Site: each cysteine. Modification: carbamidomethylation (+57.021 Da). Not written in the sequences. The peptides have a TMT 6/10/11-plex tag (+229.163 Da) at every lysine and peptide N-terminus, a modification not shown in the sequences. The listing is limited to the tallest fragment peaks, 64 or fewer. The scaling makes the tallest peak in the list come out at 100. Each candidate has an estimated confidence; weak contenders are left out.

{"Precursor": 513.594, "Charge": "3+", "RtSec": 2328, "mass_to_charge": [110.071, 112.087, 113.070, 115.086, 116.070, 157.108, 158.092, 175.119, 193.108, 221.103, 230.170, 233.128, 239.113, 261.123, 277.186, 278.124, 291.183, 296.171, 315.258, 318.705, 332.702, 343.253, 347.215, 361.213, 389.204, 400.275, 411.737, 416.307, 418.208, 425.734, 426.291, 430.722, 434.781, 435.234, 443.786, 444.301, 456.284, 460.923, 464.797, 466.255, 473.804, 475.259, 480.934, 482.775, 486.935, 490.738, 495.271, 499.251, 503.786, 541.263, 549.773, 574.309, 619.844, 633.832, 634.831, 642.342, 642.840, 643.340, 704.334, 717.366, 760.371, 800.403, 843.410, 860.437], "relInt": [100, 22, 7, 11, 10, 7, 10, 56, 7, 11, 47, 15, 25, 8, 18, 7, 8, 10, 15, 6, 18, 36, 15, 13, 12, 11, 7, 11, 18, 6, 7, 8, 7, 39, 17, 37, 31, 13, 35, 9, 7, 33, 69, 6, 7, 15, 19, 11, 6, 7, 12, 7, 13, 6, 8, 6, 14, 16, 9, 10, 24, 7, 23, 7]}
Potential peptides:
1. LTHT(+79.97)GERPYR (prob. 0.99)
Mods: phosphorylation on T4
Formula: C61[13C]4H105N19[15N]O21P
Calculated monoisotopic mass: 1537.7605 Da
Explained intensity: 62%
Bonds covered: 7 of 9
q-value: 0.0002
Protein: Zinc finger protein 574 (ZNF574, Q6ZN55)
Taxon: Homo sapiens
Observed mass: 1537.760 Da
Peak annotations: 110.07 imm. H | 112.09 imm. R-NH3 | 157.11 y1-H2O+ | 158.09 y1-NH3+ | 175.12 y1+ | 221.10 internal TH-H2O | 230.17 tag ion | 233.13 internal PY-CO | 239.11 internal TH | 261.12 internal PY | 291.18 b3++ | 296.17 y4++ | 315.26 a1+ | 332.70 b4-H3PO4++ | 343.25 b1+ | 361.21 b5-H3PO4++ | 389.20 y6++ | 416.31 a2+ | 418.21 y3-NH3+ | 425.73 b6-H3PO4++ | 426.29 b2-H2O+ | 430.72 y7-H3PO4++ | 435.23 y3+ | 444.30 b2+ | 480.93 p-H3PO4+++ | 499.25 y8-H3PO4++ | 503.79 b7-H3PO4++ | 549.77 y9-H3PO4++ | 574.31 y4-NH3+ | 760.37 y6-NH3+ | 860.44 y7-H3PO4+

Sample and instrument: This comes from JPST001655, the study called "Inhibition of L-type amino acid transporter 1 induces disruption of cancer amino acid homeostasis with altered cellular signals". The analysed material came from Homo sapiens. Experimental condition: material: biliary tract cancer cells; strain: KKU-100; time: 15 min; extract: Fe(III)-IMAC phosphopeptide enrichment. Proteins were proteolysed with trypsin. Instrument | Q Exactive.